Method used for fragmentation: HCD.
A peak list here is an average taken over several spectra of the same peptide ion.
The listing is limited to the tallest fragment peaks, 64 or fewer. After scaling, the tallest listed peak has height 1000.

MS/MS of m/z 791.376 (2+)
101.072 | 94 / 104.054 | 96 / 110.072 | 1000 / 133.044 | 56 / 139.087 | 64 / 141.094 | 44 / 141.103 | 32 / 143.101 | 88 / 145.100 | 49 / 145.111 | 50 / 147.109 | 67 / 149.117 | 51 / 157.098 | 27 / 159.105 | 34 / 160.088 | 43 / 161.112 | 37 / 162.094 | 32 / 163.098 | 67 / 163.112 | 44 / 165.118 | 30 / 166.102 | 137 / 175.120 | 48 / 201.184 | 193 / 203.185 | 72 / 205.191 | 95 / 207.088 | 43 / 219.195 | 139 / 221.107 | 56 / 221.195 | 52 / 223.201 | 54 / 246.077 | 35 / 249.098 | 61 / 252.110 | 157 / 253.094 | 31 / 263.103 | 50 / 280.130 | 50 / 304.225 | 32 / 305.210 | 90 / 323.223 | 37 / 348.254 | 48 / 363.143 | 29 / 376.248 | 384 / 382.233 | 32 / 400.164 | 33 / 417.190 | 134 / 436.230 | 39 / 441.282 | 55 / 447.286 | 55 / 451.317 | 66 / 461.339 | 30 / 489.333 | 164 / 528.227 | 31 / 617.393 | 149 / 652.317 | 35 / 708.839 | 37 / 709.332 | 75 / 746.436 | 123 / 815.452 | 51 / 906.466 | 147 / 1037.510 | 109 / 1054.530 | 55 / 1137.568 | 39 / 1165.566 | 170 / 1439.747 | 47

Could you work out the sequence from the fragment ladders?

For the precursor at m/z 791.376 in charge state 2+, the neutral mass is 1580.737 Da.

b series, read from the N-terminus, starting from a proton (1.007):
b1 376.248: +375.241 = A with the terminal +304.21
b2 489.333: +113.085 = L/I
b3 617.393: +128.060 = Q
b4 746.436: +129.043 = E
b 906.466: +160.030 = a gap consistent with C + G
b 1037.510: +131.044 = M
b 1165.566: +128.056 = Q
MH+ - H2O - last b ion: 398.17 = a gap that this step does not resolve

Reading, N- to C-terminus: [iTRAQ8plex]-ALQE[gap 160.030]MQ[gap 398.17] (unresolved stretches are given as masses). L stands for leucine or isoleucine, which have the same mass.

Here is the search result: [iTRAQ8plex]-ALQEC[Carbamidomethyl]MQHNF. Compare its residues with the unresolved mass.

160.030: C[Carbamidomethyl], 160.031 by calculation
398.17: HNF, 398.170 by calculation
Total: 1580.738 Da calculated, 1580.737 Da from the precursor.

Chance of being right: 0.99
Peak labels:
m/z 101.072: imm Q
m/z 104.054: imm M
m/z 110.072: imm H
m/z 133.044: imm C(cam)
m/z 252.110: int(HN)
m/z 263.103: y2-NH3
m/z 280.130: y2
m/z 305.210: tag ion
m/z 348.254: a1
m/z 376.248: b1
m/z 400.164: y3-NH3
m/z 417.190: y3
m/z 461.339: a2
m/z 489.333: b2
m/z 528.227: y4-NH3
m/z 617.393: b3
m/z 708.839: b9²⁺
m/z 746.436: b4
m/z 906.466: b5
m/z 1037.510: b6
m/z 1137.568: a7
m/z 1165.566: b7